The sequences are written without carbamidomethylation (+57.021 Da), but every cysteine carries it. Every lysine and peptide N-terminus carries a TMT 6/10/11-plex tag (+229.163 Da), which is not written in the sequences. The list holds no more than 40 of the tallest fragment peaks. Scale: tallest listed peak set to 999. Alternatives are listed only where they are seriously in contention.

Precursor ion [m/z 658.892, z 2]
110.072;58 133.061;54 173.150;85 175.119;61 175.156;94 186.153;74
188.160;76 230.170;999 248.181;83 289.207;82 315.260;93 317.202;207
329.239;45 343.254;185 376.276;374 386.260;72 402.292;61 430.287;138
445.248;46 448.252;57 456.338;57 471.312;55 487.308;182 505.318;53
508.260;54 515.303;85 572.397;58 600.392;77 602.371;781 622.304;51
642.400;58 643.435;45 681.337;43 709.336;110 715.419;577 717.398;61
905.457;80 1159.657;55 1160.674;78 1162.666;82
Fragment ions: 376.276 y1 | 505.318 y2 | 602.371 y3 | 717.398 y4 | 317.202 b1 | 430.287 b2 | 487.308 b3 | 600.392 b4 | 715.419 b5 | 289.207 a1 | 402.292 a2 | 572.397 a4 | 230.170 tag ion
Putative peptide: SLGLDPEK - almost certain
Calculated mass: 1315.7753 Da
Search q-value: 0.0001
Protein's organism: Danio rerio
Precursor neutral mass: 1315.769 Da

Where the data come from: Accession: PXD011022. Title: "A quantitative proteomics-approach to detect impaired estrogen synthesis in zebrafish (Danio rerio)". Organism: Danio rerio. Sample conditions: material: testis; time: 21 days exposure. Protease used: trypsin. Note that the instrument was Q Exactive.